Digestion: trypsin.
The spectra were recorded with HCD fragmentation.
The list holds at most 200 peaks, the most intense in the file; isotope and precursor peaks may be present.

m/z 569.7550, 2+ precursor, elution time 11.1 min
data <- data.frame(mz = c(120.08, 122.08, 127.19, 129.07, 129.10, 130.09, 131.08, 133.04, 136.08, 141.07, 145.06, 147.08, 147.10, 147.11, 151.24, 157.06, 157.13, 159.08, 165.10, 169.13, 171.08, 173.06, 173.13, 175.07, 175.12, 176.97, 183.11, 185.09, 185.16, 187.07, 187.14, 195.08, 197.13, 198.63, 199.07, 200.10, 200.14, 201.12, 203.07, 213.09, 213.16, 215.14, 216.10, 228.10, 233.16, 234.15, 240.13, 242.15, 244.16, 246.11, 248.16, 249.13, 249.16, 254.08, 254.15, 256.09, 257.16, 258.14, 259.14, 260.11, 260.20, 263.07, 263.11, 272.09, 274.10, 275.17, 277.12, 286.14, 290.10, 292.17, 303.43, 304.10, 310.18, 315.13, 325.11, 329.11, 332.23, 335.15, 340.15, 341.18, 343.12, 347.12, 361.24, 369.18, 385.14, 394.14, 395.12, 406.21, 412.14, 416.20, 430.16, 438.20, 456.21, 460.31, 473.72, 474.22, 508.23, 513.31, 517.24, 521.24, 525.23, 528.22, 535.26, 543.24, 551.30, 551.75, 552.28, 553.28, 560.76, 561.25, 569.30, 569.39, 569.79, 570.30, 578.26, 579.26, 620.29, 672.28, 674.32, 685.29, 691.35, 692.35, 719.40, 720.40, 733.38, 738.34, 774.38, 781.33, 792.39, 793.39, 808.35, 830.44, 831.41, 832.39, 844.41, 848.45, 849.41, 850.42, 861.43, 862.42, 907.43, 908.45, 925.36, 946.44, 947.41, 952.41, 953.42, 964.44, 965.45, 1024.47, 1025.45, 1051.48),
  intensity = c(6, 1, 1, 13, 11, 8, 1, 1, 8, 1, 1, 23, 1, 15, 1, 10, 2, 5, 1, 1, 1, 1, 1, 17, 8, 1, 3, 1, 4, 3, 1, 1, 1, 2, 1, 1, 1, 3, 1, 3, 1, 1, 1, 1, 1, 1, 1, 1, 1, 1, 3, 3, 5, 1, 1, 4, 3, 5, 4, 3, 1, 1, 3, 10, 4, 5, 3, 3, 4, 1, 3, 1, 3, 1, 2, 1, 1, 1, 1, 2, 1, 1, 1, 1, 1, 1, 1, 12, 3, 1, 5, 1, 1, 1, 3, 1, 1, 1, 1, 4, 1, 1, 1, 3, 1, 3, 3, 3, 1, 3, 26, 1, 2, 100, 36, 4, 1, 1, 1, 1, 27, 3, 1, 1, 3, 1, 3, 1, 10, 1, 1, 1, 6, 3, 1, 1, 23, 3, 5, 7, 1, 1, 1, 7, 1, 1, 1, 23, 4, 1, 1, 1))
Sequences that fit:
- SSDGTLGDMQK (99%)
Precursor mass error: -1.5 ppm
Order taken from the database: none
Ion assignments:
147.11: y1+
275.17: y2+
406.21: y3+
521.24: y4+
578.26: y5+
691.35: y6+
792.39: y7+
849.41: y8+
964.44: y9+
175.07: b2+
290.10: b3+
347.12: b4+
561.25: b6+
129.10: y1-H2O+
130.09: y1-NH3+
257.16: y2-H2O+
258.14: y2-NH3+
674.32: y6-NH3+
774.38: y7-H2O+
831.41: y8-H2O+
832.39: y8-NH3+
416.20: y8-H2O++
946.44: y9-H2O+
947.41: y9-NH3+
473.72: y9-H2O++
517.24: y10-H2O++
157.06: b2-H2O+
272.09: b3-H2O+
329.11: b4-H2O+
430.16: b5-H2O+
543.24: b6-H2O+
147.08: a2+
131.08: internal-GT-CO
141.07: internal-GT-H2O
145.06: internal-DG-CO
159.08: internal-GT
173.06: internal-DG
187.14: internal-TL-CO
197.13: internal-TL-H2O
203.07: internal-SD
215.14: internal-TL
256.09: internal-DGT-H2O
260.11: internal-MQ
274.10: internal-DGT
286.14: internal-LGD
304.10: internal-GDM
474.22: y9-H2O++ M+1
579.26: y5+ M+1
692.35: y6+ M+1
793.39: y7+ M+1
850.42: y8+ M+1
965.45: y9+ M+1